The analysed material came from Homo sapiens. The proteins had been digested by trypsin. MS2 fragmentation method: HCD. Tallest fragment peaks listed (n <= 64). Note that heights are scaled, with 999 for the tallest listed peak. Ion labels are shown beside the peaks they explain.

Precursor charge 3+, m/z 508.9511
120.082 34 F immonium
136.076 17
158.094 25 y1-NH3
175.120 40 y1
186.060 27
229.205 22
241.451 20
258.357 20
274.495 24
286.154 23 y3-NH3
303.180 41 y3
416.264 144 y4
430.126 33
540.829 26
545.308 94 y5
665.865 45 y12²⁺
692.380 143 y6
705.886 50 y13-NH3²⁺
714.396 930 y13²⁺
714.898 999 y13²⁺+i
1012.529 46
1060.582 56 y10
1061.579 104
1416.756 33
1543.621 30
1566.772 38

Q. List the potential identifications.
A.
* PPNRPGITFEIGAR (near certain)